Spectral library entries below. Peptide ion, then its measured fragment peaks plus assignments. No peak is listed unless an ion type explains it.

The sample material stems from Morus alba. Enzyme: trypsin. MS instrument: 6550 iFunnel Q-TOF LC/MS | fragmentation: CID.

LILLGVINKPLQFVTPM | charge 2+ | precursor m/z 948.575
70.063 / 21 = immonium P
72.078 / 4 = immonium V
86.096 / 9 = immonium L/I
104.051 / 7 = immonium M
199.180 / 8 = a2
227.174 / 18 = b2
247.110 / 100 = y2
340.255 / 6 = b3
348.159 / 29 = y3
510.365 / 8 = b5
609.435 / 9 = b6
725.454 / 7 = b13++
825.524 / 4 = b15++
826.028 / 7 = b15++ isotope
940.069 / 5 = parent-NH3++
1174.628 / 5 = y10
1443.797 / 6 = y13
1449.908 / 5 = b13
1650.027 / 7 = b15
Confidence: very strong

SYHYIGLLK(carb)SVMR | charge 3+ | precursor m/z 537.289
72.080 / 12 = immonium V
86.096 / 85 = immonium L/I
175.120 / 16 = y1
323.675 / 14 = y5-NH3++
332.182 / 14 = y5++
380.211 / 14 = y6-NH3++
388.157 / 17 = b3
388.728 / 25 = y6++
405.225 / 13 = y3
436.760 / 18 = y7-NH3++
492.258 / 100 = y4
551.219 / 10 = b4
551.281 / 10 = b9-NH3++
646.328 / 28 = y5-NH3
663.363 / 12 = y5
680.387 / 19 = y11++
721.327 / 37 = b6
759.414 / 13 = y6-NH3
834.412 / 29 = b7
947.499 / 16 = b8
Confidence: strong